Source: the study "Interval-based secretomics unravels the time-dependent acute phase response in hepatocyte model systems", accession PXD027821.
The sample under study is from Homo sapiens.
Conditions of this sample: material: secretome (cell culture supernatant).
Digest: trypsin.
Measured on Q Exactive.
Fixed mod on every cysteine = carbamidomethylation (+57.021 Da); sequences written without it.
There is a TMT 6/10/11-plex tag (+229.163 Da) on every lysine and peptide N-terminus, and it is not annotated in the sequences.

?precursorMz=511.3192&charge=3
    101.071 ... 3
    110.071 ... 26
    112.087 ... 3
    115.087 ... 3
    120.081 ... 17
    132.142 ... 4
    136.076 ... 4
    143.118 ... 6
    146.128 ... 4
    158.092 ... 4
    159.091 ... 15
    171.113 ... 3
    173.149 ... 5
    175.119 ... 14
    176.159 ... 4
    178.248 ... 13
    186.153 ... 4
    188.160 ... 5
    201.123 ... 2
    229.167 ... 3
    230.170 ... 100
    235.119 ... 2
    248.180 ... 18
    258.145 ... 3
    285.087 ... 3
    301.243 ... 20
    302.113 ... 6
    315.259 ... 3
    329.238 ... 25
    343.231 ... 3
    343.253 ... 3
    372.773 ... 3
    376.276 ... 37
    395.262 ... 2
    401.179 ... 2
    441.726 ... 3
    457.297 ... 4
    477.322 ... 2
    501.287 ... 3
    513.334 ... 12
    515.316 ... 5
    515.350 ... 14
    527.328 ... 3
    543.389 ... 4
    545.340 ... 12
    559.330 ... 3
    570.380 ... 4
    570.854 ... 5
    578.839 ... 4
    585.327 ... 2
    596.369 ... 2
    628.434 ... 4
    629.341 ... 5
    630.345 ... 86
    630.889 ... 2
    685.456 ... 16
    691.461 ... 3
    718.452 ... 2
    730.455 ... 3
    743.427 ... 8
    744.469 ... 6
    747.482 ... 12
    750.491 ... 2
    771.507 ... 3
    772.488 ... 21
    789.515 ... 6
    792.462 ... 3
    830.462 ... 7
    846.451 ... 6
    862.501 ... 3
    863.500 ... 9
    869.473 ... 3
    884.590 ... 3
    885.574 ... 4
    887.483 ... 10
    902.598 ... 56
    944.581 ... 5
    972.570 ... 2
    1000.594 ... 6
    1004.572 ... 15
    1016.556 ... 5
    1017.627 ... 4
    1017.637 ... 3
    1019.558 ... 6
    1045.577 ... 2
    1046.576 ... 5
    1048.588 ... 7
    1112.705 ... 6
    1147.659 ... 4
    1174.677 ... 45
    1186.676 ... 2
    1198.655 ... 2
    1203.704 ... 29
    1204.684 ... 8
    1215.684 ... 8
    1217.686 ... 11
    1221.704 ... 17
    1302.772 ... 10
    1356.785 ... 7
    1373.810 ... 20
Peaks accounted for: 112.087 imm. R-NH3 | 143.118 int GL-CO | 159.091 imm. W | 171.113 int GL | 201.123 int IS | 230.170 cleaved tag | 258.145 int ISG | 301.243 a1 | 302.113 int WD | 329.238 b1 | 343.231 y4-NH3(2+) | 376.276 y1 | 395.262 y5(2+) | 515.316 b2 | 515.350 y2-NH3 | 578.839 b8(2+) | 628.434 y3-NH3 | 630.345 b3 | 685.456 y4-NH3 | 743.427 b4 | 771.507 y5-H2O | 772.488 y5-NH3 | 789.515 y5 | 830.462 b5 | 869.473 b6-H2O | 884.590 y6-H2O | 885.574 y6-NH3 | 887.483 b6 | 902.598 y6 | 1000.594 y7-NH3 | 1017.627 y7 | 1186.676 y8-NH3 | 1203.704 y8
Top hit: VWDISGLRK (prob. 99%)
Theoretical neutral mass: 1530.9288 Da
Precursor mass error: +4.5 ppm
Taxon: Homo sapiens
Order taken from the database: L7-R8